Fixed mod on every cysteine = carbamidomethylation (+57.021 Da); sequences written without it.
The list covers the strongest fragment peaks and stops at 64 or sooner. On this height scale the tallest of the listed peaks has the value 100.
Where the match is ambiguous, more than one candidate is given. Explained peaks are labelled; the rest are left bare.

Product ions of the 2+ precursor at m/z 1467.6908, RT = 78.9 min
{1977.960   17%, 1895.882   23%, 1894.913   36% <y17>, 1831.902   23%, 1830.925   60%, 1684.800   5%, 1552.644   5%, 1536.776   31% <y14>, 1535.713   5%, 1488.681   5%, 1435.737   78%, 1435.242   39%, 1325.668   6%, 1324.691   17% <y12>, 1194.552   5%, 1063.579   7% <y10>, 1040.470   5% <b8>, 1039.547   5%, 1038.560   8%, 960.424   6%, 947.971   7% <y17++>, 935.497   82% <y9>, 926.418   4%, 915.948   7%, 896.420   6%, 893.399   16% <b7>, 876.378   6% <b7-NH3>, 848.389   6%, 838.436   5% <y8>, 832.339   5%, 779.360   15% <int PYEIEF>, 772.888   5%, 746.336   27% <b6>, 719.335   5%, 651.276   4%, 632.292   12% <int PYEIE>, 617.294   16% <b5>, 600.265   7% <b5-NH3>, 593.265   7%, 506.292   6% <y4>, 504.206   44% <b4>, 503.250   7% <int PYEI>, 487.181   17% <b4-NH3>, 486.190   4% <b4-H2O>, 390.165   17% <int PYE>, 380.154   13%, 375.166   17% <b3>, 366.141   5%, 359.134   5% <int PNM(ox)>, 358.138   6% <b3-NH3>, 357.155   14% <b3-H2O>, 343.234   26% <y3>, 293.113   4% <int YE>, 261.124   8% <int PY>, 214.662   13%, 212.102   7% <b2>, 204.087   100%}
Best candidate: NPYEIEFFPNM(ox)PDNFKPGFGAYPVK 99%
Mods: oxidation on M11
Monoisotopic mass: 2933.3735 Da
Precursor error: -2.2 ppm
Bonds covered: 14 of 24
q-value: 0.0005
From protein: Uncharacterized protein (DPMN_108715, A0A9D4K9F4)
Location: 378-402
Species: Dreissena polymorpha
Measured neutral mass: 2933.367 Da
Stretches of unproven order: N1-P2, P9-M11, P12-D13, N14-F15, G18-A21, P23-K25

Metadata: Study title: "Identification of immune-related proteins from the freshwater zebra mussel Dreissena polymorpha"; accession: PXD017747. Taxonomy: Dreissena polymorpha. enzyme=trypsin. The mass spectrometer was Q Exactive HF.